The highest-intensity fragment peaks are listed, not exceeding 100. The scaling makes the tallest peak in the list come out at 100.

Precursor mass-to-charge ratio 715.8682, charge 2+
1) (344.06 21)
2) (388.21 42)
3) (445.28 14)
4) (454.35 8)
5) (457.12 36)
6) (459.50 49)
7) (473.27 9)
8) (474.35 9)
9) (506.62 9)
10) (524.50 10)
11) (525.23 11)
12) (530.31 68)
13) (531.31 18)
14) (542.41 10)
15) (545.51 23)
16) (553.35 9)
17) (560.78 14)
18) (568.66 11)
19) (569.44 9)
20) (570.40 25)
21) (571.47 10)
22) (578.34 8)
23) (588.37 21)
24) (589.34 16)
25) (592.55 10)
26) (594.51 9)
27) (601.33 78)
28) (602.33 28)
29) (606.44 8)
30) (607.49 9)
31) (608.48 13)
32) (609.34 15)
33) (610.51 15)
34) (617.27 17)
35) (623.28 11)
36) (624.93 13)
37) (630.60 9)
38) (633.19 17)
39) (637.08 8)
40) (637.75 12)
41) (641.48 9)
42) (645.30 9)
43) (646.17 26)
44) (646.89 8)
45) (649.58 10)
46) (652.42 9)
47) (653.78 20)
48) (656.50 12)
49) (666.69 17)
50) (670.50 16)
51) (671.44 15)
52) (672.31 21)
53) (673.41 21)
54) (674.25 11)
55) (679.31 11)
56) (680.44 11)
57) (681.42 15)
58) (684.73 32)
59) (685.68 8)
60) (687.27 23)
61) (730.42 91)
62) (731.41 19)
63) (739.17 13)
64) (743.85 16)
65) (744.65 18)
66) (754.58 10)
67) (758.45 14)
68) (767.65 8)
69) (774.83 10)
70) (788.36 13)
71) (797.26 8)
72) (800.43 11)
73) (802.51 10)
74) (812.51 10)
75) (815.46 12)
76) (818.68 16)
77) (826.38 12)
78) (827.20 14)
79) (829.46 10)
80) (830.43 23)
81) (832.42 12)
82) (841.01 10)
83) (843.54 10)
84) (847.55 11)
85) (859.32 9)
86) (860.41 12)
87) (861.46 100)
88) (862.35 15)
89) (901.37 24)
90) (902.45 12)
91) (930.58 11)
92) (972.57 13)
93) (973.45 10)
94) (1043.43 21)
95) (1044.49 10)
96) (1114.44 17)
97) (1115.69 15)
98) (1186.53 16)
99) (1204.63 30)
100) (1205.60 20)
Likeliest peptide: LIDDLMEAAAAAAR, almost certain, 99%
Mods: none
Precursor mass error: -1.2 ppm
Intensity explained: 39%
Protein: Glycosyltransferase (CFC21_021309, A0A9R1EA45)
Residues: 470-483
Measured neutral mass: 1429.722 Da
Matched peaks:
m/z 388.21: y4
m/z 530.31: y6
m/z 601.33: y7
m/z 730.42: y8
m/z 861.46: y9
m/z 1204.63: y12
m/z 457.12: b4
m/z 570.40: b5
m/z 830.43: b7
m/z 901.37: b8
m/z 972.57: b9
m/z 1186.53: y12-18
m/z 531.31: y6 isotope
m/z 571.47: b5 isotope
m/z 602.33: y7 isotope
m/z 731.41: y8 isotope
m/z 862.35: y9 isotope
m/z 902.45: b8 isotope
m/z 973.45: b9 isotope
m/z 1205.60: y12 isotope

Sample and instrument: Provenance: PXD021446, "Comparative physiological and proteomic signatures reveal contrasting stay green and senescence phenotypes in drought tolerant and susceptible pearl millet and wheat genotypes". Organisms in this study: Triticum aestivum and [Pennisetum] glaucum subsp. monodii. Recorded for this sample: extract: total protein, SDS-PAGE pre-fractionated, in-gel tryptic digest. Cleavage enzyme: trypsin. Fragment spectra were generated by CID and measured on LTQ Orbitrap Elite. Fragment masses are of low resolution, good to about 0.5 m/z.